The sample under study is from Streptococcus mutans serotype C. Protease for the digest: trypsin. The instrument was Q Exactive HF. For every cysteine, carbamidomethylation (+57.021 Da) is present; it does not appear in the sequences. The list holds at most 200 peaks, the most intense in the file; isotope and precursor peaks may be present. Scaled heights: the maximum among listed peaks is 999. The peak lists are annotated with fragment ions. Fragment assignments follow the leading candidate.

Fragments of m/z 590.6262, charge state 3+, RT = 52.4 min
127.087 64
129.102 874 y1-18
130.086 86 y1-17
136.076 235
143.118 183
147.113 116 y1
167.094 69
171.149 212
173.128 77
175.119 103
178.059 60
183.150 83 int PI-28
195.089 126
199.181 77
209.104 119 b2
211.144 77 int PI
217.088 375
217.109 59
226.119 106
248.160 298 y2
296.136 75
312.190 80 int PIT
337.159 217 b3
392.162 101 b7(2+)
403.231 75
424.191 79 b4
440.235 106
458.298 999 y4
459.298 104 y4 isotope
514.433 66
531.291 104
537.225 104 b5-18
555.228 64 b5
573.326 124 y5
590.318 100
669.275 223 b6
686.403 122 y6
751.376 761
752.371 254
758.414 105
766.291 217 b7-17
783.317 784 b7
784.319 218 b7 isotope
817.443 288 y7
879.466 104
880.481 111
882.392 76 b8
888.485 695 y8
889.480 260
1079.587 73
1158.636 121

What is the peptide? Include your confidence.
AHQSMNNVAMLDPITK (almost certain)
Likely interfering peptide: GLGHTGGTLDKLESIKGYQVER, charge 4, m/z 590.32; its peaks: y1 175.119, y3 403.231, y6 751.376, y7 879.466, y9 1079.587